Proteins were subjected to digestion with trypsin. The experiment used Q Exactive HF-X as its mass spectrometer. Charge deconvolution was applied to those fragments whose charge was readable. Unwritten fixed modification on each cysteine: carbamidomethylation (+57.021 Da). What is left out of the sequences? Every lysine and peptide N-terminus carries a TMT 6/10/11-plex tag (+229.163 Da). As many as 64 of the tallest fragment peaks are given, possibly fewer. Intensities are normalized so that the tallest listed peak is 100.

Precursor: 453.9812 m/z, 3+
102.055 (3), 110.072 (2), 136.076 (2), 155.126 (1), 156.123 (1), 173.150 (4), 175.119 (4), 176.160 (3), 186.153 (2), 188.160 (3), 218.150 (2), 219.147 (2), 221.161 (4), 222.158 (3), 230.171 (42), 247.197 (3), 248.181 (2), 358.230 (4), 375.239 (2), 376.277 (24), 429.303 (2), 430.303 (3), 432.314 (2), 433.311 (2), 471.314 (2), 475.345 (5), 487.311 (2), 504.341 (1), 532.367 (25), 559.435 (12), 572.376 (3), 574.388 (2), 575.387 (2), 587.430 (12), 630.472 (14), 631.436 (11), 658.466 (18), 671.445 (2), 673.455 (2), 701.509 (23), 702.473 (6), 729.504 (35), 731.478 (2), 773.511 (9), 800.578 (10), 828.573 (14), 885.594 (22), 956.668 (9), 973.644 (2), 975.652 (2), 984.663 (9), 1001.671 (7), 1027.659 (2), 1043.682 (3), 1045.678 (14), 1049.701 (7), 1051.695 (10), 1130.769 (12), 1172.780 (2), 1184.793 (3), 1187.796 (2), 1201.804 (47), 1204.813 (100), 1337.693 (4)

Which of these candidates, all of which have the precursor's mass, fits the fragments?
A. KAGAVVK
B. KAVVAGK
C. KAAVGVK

C. The matched b and y ions number 8 for A, 7 for B and 12 for C.

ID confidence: high
Peak identities: 376.277 (y1 +K); 475.345 (y2 +V); 532.367 (y3 +G); 631.436 (y4 +V); 702.473 (y5 +A); 773.511 (y6 +A); 587.430 (b1 +K); 658.466 (b2 +A); 729.504 (b3 +A); 828.573 (b4 +V); 885.594 (b5 +G); 984.663 (b6 +V); 559.435 (a1); 630.472 (a2); 701.509 (a3); 800.578 (a4); 956.668 (a6); 230.171 (cleaved tag)